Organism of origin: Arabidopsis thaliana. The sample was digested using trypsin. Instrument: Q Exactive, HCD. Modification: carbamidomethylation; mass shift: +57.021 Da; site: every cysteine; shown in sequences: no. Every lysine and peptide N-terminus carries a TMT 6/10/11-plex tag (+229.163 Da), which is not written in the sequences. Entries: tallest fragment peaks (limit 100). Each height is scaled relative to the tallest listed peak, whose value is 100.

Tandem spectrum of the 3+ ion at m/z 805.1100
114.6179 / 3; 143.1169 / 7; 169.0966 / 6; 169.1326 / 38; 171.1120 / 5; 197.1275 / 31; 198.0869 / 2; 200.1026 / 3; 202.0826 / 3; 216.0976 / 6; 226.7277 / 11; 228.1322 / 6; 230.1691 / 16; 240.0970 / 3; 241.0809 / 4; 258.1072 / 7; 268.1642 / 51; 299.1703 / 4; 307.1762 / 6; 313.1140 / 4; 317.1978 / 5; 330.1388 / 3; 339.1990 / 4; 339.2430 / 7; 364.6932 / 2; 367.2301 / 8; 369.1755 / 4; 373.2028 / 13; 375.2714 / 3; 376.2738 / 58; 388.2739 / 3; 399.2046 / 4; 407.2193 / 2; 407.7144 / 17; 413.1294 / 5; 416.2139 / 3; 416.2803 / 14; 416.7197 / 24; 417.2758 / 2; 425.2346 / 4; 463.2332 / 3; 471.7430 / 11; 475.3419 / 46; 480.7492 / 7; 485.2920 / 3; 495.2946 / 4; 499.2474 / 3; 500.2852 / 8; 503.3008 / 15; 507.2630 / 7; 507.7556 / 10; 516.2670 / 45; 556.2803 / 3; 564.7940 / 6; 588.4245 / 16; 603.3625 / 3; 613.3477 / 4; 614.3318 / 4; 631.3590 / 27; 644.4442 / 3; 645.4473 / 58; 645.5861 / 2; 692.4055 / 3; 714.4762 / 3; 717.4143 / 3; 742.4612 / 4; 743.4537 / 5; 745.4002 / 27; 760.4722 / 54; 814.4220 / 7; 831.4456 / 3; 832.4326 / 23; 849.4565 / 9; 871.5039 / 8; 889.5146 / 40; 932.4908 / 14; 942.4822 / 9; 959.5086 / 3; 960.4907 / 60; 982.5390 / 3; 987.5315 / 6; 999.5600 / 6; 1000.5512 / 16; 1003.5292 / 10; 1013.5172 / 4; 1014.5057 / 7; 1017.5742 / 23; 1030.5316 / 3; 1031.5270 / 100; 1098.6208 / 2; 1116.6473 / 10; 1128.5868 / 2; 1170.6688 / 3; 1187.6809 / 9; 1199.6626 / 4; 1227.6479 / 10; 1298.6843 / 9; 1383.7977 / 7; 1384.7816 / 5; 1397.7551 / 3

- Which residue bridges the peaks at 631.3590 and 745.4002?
  The gap is 114.0412, which matches asparagine (N), residue mass 114.0429.

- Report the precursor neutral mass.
  2412.308 Da; that is (m/z − 1.00728) times 3.

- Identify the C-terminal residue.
  Lysine, i.e. K.

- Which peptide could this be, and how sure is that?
  * SVSQNSQAPVAVQENGLVK	0.90

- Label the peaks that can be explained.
  376.27 [y1+], 475.34 [y2+], 588.42 [y3+], 645.45 [y4+], 317.20 [b1+], 503.30 [b3+], 631.36 [b4+], 745.40 [b5+], 832.43 [b6+], 960.49 [b7+], 1031.53 [b8+], 1128.59 [b9+], 1227.65 [b10+], 1298.68 [b11+], 1397.76 [b12+], 742.46 [y5-NH3+], 871.50 [y6-NH3+], 500.29 [y7-NH3++], 1098.62 [y8-NH3+], 485.29 [b3-H2O+], 613.35 [b4-H2O+], 614.33 [b4-NH3+], 814.42 [b6-H2O+], 942.48 [b7-H2O+], 1013.52 [b8-H2O+], 1014.51 [b8-NH3+], 388.27 [a2+], 603.36 [a4+], 717.41 [a5+], 932.49 [a7+], 1003.53 [a8+], 1199.66 [a10+], 143.12 [internal-VA-CO], 169.10 [internal-AP], 169.13 [internal-PV-CO], 171.11 [internal-VA], 197.13 [internal-PV], 198.09 [internal-SQ-H2O], 200.10 [internal-QA], 202.08 [internal-NS], 216.10 [internal-SQ], 228.13 [internal-VQ], 240.10 [internal-QE-H2O], 258.11 [internal-QE], 268.16 [internal-APV], 299.17 [internal-AVQ], 330.14 [internal-SQN], 339.20 [internal-APVA], 367.23 [internal-PVAV], 495.29 [internal-PVAVQ], 230.17 [tag ion]

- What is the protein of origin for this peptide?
  Malate dehydrogenase [NADP], chloroplastic (At5g58330, Q8H1E2), residues 54 to 72.